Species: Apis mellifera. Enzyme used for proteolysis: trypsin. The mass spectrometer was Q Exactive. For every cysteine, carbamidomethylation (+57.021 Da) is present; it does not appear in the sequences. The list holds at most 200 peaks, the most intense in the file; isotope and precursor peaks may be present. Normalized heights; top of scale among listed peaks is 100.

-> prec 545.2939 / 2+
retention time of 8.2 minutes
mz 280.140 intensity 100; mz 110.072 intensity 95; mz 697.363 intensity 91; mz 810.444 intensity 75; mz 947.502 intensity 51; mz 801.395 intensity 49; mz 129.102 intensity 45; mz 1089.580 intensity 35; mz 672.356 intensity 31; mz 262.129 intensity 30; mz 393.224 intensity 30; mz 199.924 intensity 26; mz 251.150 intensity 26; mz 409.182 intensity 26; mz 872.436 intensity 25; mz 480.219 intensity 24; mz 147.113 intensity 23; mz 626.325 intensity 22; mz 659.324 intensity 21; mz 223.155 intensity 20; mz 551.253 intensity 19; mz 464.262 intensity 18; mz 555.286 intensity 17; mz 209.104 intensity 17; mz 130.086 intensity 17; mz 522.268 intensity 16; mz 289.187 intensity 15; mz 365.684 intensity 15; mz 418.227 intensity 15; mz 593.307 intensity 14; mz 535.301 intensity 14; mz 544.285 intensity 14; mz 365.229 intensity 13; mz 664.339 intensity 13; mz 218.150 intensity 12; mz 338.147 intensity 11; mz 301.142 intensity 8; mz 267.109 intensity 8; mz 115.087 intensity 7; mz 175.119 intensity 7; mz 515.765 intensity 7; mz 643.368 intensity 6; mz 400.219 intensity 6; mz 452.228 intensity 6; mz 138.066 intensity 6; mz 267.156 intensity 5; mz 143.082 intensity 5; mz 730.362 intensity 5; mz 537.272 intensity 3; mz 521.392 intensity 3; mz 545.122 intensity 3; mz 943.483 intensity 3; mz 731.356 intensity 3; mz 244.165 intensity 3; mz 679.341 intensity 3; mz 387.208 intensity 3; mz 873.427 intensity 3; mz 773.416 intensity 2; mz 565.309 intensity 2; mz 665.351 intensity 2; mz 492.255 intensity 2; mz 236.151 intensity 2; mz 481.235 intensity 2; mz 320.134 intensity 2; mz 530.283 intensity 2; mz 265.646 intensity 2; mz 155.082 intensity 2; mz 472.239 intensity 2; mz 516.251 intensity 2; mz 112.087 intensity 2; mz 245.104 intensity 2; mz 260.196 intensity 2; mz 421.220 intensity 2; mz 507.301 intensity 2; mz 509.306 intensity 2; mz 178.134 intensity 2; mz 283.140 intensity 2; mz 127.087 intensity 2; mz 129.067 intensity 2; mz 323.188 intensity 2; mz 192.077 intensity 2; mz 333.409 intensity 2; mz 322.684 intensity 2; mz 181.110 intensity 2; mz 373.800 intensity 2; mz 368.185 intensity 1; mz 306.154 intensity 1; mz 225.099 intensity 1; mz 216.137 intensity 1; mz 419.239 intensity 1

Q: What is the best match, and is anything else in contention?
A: {"AAHLAAHEAAK": "99%"}

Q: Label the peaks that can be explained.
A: 147.113 y1 +K, 218.150 y2 +A, 289.187 y3 +A, 418.227 y4 +E, 555.286 y5 +H, 626.325 y6 +A, 697.363 y7 +A, 810.444 y8 +L, 947.502 y9 +H, 143.082 b2 +AA, 280.140 b3 +H, 393.224 b4 +L, 464.262 b5 +A, 535.301 b6 +A, 672.356 b7 +H, 801.395 b8 +E, 872.436 b9 +A, 943.483 b10 +A, 472.239 b10²⁺, 129.102 y1-H2O, 130.086 y1-NH3, 400.219 y4-H2O, 537.272 y5-H2O, 262.129 b3-H2O, 115.087 a2, 365.229 a4, 507.301 a6, 1089.580 prec, 181.110 int(AH-CO), 209.104 int(AH), 223.155 int(HL-CO), 251.150 int(HL), 267.109 int(HE), 320.134 int(AHE-H2O), 338.147 int(AHE), 409.182 int(AAHE), 110.072 Imm-H

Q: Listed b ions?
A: b2, b3, b4, b5, b6, b7, b8, b9 and b10.

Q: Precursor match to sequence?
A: Theoretical m/z = 545.2936, thus error = +0.5 ppm.

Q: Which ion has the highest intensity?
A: That peak, m/z 280.140, is b3: the first 3 residues (AAH), charge 1+.

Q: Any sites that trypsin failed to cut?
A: No site was missed.